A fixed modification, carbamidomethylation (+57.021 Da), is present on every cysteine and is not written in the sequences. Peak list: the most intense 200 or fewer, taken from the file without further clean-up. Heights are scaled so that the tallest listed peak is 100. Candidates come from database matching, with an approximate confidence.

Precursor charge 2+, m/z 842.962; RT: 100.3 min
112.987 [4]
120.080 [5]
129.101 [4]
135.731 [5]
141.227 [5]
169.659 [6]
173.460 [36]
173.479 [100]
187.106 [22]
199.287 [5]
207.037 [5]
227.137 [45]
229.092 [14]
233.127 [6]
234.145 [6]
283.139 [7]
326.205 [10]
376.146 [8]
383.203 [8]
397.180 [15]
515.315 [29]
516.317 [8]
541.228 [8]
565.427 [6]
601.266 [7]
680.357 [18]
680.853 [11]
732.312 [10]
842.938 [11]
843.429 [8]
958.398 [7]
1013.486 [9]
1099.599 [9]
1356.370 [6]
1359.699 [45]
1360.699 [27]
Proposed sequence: (ac)-ALVPYDENLLPALSK (prob. 90%)
Share of listed intensity explained: 43%
Cleavages seen: 5 of 14
Taxon: Labeo rohita
Observed mass: 1683.909 Da
Order taken from the database: A1-L2, P4-Y5, D6-L10, P11-L13, S14-K15
Interpreted peaks:
- 129.101: y1-H2O+
- 227.137: b2+
- 234.145: y2+
- 326.205: b3+
- 376.146: internal-PYD
- 515.315: y5+
- 516.317: y5+ M+1
- 680.357: y12++
- 680.853: y12++ M+1
- 732.312: internal-PYDENL
- 1099.599: y10+
- 1359.699: y12+
- 1360.699: y12+ M+1

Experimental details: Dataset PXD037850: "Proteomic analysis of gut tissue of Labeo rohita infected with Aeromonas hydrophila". Origin (species): Labeo rohita. The sample: material: intestine tissue; treatment: vehicle (PBS injection); time: 48 hours post infection. Enzymatic digestion was performed using trypsin. Peptides were fragmented with HCD and the spectra were recorded on Orbitrap Fusion.